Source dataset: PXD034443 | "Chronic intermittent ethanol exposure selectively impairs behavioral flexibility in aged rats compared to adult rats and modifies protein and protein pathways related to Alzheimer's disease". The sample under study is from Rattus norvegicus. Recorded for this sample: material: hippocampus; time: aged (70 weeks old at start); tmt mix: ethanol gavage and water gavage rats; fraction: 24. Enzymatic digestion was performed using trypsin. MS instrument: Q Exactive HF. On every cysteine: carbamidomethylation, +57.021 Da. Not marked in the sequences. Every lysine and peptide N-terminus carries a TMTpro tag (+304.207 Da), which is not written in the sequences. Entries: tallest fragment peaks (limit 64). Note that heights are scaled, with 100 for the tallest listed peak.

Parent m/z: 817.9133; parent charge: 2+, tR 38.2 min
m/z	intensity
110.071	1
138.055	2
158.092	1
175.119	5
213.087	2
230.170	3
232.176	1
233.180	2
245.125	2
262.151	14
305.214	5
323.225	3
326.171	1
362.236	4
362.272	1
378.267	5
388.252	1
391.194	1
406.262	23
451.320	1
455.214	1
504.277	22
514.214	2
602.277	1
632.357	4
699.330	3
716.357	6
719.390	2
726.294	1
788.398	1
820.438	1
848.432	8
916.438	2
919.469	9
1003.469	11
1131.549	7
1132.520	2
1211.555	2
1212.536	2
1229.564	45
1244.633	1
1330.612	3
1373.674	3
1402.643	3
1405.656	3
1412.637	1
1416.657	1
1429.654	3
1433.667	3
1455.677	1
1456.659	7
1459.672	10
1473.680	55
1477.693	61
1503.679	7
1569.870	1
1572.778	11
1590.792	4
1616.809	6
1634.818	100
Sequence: TPESEAPDIESR [0.99]
Modifications: only the fixed ones
Elemental formula: C62[13C]7H112N16[15N]2O27
Calculated mass: 1633.8120 Da
Bonds covered: 10 of 11
Source protein: Protein phosphatase 1 regulatory subunit 21 (Ppp1r21, F1LYZ8)
Residues: 652-663
Neutral mass: 1633.812 Da
Fragment annotation: {"158.092": "y1-NH3+", "175.119": "y1+", "245.125": "y2-NH3+", "262.151": "y2+", "305.214": "intact tag", "326.171": "PDI internal", "378.267": "a1+", "391.194": "y3+", "406.262": "b1+", "455.214": "PDIE internal", "504.277": "y4+", "514.214": "PESEA internal", "602.277": "y5-NH3+", "632.357": "b3+", "699.330": "y6-NH3+", "716.357": "y6+", "719.390": "b4+", "820.438": "a5+", "848.432": "b5+", "916.438": "y8+", "919.469": "b6+", "1003.469": "y9+", "1131.549": "b8+", "1132.520": "y10+", "1211.555": "y11-H2O+", "1212.536": "y11-NH3+", "1229.564": "y11+", "1244.633": "b9+", "1373.674": "b10+", "1634.818": "parent+"}